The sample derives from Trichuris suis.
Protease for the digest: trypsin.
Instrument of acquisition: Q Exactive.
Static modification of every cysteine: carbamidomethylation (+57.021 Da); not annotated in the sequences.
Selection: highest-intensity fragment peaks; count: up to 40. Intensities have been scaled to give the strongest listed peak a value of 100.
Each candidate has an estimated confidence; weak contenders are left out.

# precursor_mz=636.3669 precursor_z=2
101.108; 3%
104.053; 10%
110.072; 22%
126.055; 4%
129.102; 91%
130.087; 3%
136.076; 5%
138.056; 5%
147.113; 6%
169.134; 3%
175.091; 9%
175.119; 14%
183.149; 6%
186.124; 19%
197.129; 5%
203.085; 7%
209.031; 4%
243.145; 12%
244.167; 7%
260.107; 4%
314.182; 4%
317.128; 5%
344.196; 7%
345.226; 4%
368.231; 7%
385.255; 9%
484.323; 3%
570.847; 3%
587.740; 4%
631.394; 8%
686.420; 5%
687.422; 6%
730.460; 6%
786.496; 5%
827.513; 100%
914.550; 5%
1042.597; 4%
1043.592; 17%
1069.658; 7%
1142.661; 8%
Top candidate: MAGGKPVFVPLR
Confidence in the match: 99%
Mods: none
Chemical formula: C59H98N16O13S
Monoisotopic mass: 1270.7220 Da
Precursor mass error: -2.2 ppm
Bond coverage: 10 of 11
Residues the ladder does not order: P10-L11
Fragment matches: 101.108 = Imm-K, 104.053 = Imm-M, 169.134 = int PV-CO, 175.091 = a(2), 175.119 = y(1), 186.124 = int GK, 197.129 = int PV, 203.085 = b(2), 243.145 = int GGK, 260.107 = b(3), 314.182 = int AGGK, 317.128 = b(4), 344.196 = int PVF, 368.231 = y(3)-NH3, 385.255 = y(3), 484.323 = y(4), 570.847 = y(11)^2, 631.394 = y(5), 730.460 = y(6), 827.513 = y(7), 1069.658 = y(10)